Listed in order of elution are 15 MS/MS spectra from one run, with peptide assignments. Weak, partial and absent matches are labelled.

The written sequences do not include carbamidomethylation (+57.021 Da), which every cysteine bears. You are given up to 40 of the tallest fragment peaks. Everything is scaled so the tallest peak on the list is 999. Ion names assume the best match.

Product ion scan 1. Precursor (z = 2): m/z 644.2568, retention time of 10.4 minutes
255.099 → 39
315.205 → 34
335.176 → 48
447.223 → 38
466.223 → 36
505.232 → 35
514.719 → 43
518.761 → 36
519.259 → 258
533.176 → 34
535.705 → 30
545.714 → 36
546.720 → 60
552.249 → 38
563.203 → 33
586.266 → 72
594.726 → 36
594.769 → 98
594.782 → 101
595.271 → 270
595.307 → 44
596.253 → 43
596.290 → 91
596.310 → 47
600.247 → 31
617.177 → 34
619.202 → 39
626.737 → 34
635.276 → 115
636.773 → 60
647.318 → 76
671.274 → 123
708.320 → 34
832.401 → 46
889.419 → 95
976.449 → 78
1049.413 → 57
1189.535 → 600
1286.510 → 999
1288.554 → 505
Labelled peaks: 335.176 -> y3 | 519.259 -> y5 | 595.271 -> prec-H3PO4 2+ | 647.318 -> y6 | 671.274 -> b8-H3PO4 | 832.401 -> y8 | 889.419 -> y9 | 976.449 -> y10
Rank 1: S[Phospho]GSSGGQQPSGMK
Confidence in the match: 60%
Alternative assignments: SGS[Phospho]SGGQQPSGMK (prob. 35%)

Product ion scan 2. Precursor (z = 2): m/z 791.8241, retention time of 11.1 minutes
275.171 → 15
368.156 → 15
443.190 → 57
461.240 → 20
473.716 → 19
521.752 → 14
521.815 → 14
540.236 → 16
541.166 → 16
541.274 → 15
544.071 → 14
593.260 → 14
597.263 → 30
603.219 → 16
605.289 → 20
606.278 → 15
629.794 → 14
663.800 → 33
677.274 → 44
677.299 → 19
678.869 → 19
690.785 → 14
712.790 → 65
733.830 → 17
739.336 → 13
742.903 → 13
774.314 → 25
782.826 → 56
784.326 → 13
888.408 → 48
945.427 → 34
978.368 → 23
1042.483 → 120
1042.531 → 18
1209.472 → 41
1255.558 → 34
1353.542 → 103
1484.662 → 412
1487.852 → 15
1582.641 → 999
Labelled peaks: 275.171 -> y3 | 606.278 -> y6 | 677.299 -> y7 | 774.314 -> y8-H2O | 782.826 -> prec-H2O 2+ | 1582.641 -> prec
Rank 1: APS[Phospho]PRDSDAESDAGK
Confidence in the match: 35%
Alternative assignments: APSPRDS[Phospho]DAESDAGK (prob. 20%); anything else (prob. 45%)

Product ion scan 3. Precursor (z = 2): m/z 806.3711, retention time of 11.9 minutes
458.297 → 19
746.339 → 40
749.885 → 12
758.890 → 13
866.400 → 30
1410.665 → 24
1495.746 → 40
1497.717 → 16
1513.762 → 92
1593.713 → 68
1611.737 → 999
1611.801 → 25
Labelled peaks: 458.297 -> y4 | 746.339 -> b8 | 866.400 -> y8 | 1410.665 -> y14 | 1611.737 -> prec
Rank 1: NSSQSGGKPGSS[Phospho]PITK
Confidence in the match: 70%
Alternative assignments: NSSQSGGKPGS[Phospho]SPITK (prob. 20%)

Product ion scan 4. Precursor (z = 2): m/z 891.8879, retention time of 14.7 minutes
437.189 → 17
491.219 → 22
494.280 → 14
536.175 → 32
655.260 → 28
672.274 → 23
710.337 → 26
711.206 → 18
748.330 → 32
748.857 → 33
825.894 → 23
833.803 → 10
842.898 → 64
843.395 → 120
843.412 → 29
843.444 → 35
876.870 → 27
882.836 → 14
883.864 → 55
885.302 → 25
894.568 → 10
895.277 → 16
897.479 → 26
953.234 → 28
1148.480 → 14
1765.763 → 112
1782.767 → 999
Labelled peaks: 491.219 -> b5 | 494.280 -> y4-H2O | 748.857 -> y14-H3PO4 2+ | 842.898 -> prec-H3PO4 2+ | 843.395 -> prec-H3PO4 2+ iso1 | 897.479 -> y8 | 1782.767 -> prec
Rank 1: TSTSNS[Phospho]NNNASLHEVK
Confidence in the match: 35%
Alternative assignments: TSTS[Phospho]NSNNNASLHEVK (prob. 10%); TST[Phospho]SNSNNNASLHEVK (prob. 5%); anything else (prob. 50%)

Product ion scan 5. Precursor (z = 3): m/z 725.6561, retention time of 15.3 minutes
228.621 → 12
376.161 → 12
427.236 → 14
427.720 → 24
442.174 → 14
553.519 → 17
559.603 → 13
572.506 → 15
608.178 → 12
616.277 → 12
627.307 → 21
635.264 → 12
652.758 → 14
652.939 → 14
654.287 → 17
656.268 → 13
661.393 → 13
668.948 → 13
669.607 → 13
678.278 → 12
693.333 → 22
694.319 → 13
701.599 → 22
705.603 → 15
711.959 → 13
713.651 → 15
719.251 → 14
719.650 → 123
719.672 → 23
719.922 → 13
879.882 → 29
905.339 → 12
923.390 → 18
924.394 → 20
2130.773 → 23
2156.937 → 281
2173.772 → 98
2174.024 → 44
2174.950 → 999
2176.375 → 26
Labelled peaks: 228.621 -> y4 2+ | 652.758 -> b12-H2O 2+ | 719.650 -> prec-H2O 3+ | 879.882 -> y16 2+ | 905.339 -> b8-H2O | 923.390 -> y17 2+ | 2174.950 -> prec
Rank 1: ESLSTHTS[Phospho]PSQSPNSVHGSR
Confidence in the match: 25%
Alternative assignments: ESLSTHTSPSQSPNSVHGS[Phospho]R (prob. 15%); ESLSTHTSPSQS[Phospho]PNSVHGSR (prob. 5%); ESLST[Phospho]HTSPSQSPNSVHGSR (prob. 5%); anything else (prob. 50%)

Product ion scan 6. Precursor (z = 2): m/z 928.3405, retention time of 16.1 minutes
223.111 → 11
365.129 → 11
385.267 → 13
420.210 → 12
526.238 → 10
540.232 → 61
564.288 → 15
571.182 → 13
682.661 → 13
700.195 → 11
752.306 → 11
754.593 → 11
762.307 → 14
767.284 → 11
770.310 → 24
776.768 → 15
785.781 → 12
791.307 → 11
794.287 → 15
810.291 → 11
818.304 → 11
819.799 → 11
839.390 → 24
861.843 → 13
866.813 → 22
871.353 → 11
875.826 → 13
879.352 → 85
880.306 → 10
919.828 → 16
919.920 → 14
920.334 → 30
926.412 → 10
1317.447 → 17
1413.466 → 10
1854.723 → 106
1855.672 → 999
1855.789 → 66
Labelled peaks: 540.232 -> y5 | 700.195 -> b6 | 770.310 -> y15-H3PO4 2+ | 785.781 -> b15-NH3 2+ | 794.287 -> b15 2+ | 810.291 -> y15-H2O 2+ | 839.390 -> y8 | 866.813 -> b16-H2O 2+ | 875.826 -> b16 2+ | 879.352 -> prec-H3PO4 2+ | 919.828 -> prec-NH3 2+ | 920.334 -> prec-NH3 2+ iso1 | 926.412 -> y9 | 1855.672 -> prec
Rank 1: SMGS[Phospho]QEDDSGNKPSSYS
Confidence in the match: 70%
Alternative assignments: S[Phospho]MGSQEDDSGNKPSSYS (prob. 15%); anything else (prob. 15%)

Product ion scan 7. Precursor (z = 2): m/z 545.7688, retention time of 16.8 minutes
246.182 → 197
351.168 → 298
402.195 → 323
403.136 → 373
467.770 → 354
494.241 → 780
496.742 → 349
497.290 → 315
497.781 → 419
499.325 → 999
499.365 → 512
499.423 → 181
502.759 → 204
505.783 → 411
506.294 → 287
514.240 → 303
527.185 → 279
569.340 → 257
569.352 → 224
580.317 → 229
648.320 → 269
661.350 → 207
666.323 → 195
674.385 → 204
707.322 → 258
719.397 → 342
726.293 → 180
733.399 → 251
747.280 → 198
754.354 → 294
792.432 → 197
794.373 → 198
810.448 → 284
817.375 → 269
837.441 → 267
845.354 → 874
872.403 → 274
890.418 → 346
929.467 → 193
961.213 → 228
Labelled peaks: 246.182 -> y2 | 402.195 -> y7 2+ | 494.241 -> b5-H3PO4 | 499.325 -> y5 | 666.323 -> y6 | 792.432 -> y8-H3PO4 | 845.354 -> b8 | 872.403 -> y8-H2O | 890.418 -> y8
Rank 1: SLSHS[Phospho]PGVVK
Confidence in the match: 98%

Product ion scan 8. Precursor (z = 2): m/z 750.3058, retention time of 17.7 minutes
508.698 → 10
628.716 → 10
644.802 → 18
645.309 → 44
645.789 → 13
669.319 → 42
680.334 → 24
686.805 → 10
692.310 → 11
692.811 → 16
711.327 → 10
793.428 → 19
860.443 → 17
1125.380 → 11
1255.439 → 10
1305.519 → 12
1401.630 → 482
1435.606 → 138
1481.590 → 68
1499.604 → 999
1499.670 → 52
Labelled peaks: 680.334 -> y6 | 793.428 -> y7 | 1125.380 -> b11 | 1305.519 -> y12 | 1499.604 -> prec
Rank 1: HGAGS[Phospho]GCLGTM[Oxidation]EVK
Confidence in the match: 85%
Alternative assignments: anything else (prob. 15%)

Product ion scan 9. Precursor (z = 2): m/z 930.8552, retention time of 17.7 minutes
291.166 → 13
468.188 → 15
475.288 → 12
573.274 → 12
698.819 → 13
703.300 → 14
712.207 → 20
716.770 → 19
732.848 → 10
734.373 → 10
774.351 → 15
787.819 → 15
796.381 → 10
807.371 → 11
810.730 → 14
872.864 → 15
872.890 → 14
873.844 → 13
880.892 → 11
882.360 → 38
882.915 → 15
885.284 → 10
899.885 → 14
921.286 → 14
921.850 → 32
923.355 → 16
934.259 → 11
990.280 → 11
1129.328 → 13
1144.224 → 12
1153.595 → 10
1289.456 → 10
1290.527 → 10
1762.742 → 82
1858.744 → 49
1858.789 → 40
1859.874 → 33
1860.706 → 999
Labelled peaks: 291.166 -> y3 | 475.288 -> y5 | 921.850 -> prec-H2O 2+ | 1129.328 -> b9 | 1860.706 -> prec
Rank 1: RSDDS[Phospho]DEDEPCAISGK
Confidence in the match: 35%
Alternative assignments: RS[Phospho]DDSDEDEPCAISGK (prob. 20%); anything else (prob. 45%)

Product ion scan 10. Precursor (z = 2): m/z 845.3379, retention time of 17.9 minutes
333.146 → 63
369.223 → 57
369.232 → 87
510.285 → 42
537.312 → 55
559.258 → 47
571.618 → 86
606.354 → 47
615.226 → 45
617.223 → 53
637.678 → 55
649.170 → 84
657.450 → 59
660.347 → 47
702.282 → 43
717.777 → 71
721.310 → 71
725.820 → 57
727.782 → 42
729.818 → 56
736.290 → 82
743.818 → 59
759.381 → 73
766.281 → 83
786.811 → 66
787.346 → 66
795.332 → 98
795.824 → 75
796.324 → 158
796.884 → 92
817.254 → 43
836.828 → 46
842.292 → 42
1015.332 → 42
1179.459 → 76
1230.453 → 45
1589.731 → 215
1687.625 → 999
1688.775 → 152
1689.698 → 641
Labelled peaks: 333.146 -> y3 | 559.258 -> b5 | 727.782 -> b13-NH3 2+ | 736.290 -> b13 2+ | 759.381 -> b7 | 817.254 -> y7 | 836.828 -> prec-NH3 2+ | 1015.332 -> y9-NH3
Rank 1: KPDSMVTNS[Phospho]STENEA
Confidence in the match: 50%
Alternative assignments: KPDSMVTNSS[Phospho]TENEA (prob. 30%); KPDSMVTNSST[Phospho]ENEA (prob. 5%); anything else (prob. 15%)

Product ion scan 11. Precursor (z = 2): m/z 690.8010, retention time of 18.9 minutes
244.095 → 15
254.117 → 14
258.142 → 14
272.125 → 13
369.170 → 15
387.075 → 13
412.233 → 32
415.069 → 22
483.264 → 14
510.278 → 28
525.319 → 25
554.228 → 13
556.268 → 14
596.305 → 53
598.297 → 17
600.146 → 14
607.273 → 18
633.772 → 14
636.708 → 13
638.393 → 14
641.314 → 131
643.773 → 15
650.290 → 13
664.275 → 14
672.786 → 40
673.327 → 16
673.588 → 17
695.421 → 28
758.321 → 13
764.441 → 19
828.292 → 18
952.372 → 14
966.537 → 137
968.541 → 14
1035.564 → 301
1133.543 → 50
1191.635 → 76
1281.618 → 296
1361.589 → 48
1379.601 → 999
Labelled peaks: 272.125 -> int(PSS) | 387.075 -> a3 | 412.233 -> y3 | 415.069 -> b3 | 525.319 -> y4 | 598.297 -> y11-H3PO4 2+ | 638.393 -> y5 | 695.421 -> y6 | 758.321 -> b8-H3PO4 | 764.441 -> y7-H2O | 966.537 -> y9 | 1035.564 -> y10-H3PO4 | 1133.543 -> y10
Rank 1: SCS[Phospho]PSSGIIQHK
Confidence in the match: 99%

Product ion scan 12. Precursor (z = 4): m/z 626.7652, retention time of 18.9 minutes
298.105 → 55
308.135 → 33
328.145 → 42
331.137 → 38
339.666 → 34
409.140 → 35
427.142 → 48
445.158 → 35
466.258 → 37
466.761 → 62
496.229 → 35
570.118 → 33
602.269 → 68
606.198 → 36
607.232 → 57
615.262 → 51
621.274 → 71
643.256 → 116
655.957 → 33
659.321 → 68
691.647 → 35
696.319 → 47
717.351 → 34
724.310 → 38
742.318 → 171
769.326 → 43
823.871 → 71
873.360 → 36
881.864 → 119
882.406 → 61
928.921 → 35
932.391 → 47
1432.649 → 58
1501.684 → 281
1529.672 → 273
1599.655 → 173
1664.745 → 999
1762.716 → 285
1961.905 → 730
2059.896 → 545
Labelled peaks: 298.105 -> b3-H2O | 427.142 -> b4-H2O | 445.158 -> b4 | 602.269 -> prec-H3PO4 4+ | 615.262 -> a6 | 621.274 -> y15 3+ | 643.256 -> b6 | 659.321 -> y11 2+ | 724.310 -> b7-H2O | 742.318 -> b7 | 873.360 -> y14-NH3 2+ | 881.864 -> y14 2+ | 882.406 -> y15-H3PO4 2+ | 1432.649 -> y12 | 1501.684 -> y13-H3PO4 | 1599.655 -> y13 | 1664.745 -> y14-H3PO4 | 1762.716 -> y14 | 1961.905 -> y17-H3PO4 | 2059.896 -> y17
Rank 1: EGEEPTVYS[Phospho]DEEEPKDESARK
Confidence in the match: 85%
Alternative assignments: anything else (prob. 15%)

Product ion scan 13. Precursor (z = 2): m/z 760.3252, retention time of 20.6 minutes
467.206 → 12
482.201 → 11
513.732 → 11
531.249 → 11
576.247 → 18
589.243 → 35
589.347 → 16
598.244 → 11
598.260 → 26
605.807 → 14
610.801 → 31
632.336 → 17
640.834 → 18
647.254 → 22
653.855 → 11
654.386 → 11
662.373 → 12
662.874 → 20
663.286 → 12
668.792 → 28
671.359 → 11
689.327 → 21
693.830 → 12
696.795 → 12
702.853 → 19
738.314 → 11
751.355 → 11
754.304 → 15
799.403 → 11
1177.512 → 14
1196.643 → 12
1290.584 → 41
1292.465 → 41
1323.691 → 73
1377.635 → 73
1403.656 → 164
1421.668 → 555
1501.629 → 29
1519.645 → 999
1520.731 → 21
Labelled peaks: 482.201 -> y4 | 598.260 -> y10-H3PO4 2+ | 647.254 -> y10 2+ | 1519.645 -> prec
Rank 1: LIT[Phospho]SEEERS[Phospho]PAK
Confidence in the match: 30%
Alternative assignments: LITS[Phospho]EEERS[Phospho]PAK (prob. 30%); anything else (prob. 40%)

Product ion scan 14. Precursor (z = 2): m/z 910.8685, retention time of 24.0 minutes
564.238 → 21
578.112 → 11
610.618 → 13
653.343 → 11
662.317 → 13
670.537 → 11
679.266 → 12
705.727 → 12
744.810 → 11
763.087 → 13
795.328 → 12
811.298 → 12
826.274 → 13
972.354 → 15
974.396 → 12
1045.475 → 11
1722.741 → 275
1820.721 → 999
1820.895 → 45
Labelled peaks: 564.238 -> b4 | 679.266 -> b5 | 972.354 -> y8 | 1820.721 -> prec
Rank 1: RYEDDGIS[Phospho]DDEIEGK
Confidence in the match: 60%
Alternative assignments: anything else (prob. 40%)

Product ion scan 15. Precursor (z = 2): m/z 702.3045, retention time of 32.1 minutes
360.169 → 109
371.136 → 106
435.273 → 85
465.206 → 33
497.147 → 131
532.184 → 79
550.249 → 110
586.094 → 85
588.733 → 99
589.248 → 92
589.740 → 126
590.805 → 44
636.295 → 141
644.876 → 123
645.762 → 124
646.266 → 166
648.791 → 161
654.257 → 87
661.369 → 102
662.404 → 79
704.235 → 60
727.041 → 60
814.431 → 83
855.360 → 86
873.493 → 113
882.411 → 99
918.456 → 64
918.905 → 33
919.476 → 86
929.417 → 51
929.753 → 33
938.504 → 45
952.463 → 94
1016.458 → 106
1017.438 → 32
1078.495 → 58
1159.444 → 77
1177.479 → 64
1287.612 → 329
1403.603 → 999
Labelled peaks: 360.169 -> a3 | 371.136 -> b3-NH3 | 435.273 -> y3 | 465.206 -> y7 2+ | 588.733 -> y9 2+ | 645.762 -> y10 2+ | 646.266 -> y10 2+ iso1 | 661.369 -> y5 | 918.456 -> y8-H3PO4 | 929.417 -> y7 | 1016.458 -> y8 | 1078.495 -> y9-H3PO4 | 1159.444 -> y9-NH3 | 1403.603 -> prec
Rank 1: LNCSTS[Phospho]PEIFR
Confidence in the match: 85%
Alternative assignments: LNCST[Phospho]SPEIFR (prob. 10%)

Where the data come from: Sample origin: Homo sapiens. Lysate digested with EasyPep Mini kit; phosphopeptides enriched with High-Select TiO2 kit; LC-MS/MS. Sample conditions: strain: HEK293T; material: cell lysate; extract: TiO2 phosphopeptide enrichment; genotype: GFP only (control). The proteins had been digested by trypsin.